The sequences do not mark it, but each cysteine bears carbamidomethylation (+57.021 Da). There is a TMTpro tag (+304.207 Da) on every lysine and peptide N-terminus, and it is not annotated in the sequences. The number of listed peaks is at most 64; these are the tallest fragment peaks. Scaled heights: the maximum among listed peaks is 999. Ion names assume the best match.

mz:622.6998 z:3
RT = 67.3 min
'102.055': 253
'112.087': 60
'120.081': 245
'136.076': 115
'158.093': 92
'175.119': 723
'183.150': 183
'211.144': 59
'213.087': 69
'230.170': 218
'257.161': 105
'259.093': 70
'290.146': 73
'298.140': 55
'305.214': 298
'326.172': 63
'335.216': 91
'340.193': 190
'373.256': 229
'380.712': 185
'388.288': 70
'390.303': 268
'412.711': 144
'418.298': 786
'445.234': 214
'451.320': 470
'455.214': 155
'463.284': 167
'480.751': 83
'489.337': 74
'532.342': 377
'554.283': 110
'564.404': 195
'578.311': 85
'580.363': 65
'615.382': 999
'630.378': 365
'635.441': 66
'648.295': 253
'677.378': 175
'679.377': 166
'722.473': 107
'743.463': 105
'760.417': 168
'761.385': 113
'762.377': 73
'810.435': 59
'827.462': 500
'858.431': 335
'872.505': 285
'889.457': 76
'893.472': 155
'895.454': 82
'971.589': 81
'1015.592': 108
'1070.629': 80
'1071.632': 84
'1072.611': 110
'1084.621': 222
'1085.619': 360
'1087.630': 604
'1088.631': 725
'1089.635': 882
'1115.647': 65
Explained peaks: 102.055 (imm E) | 305.214 (tag ion) | 451.320 (y1) | 463.284 (b2) | 532.342 (a3) | 564.404 (y2) | 635.441 (y3) | 722.473 (y4) | 760.417 (b5) | 889.457 (b6)
Sequences that fit:
#1 SAPAEEAAISALK (confidence 95%)
Formula: C70[13C]14H142N16[15N]4O26 | Monoisotopic mass: 1865.0755 Da | Matched intensity: 16% | Backbone bonds with an ion: 7 of 12 | Measured neutral mass: 1865.078 Da | Peptide ends: one end was not made by the enzyme | Stretches of unproven order: S1-A2, P3-E5, A7-I9

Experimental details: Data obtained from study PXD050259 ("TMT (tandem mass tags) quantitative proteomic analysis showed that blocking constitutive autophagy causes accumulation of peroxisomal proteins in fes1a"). Derived from Arabidopsis thaliana. Cleavage enzyme: trypsin. Spectra were recorded on Q Exactive HF using HCD fragmentation.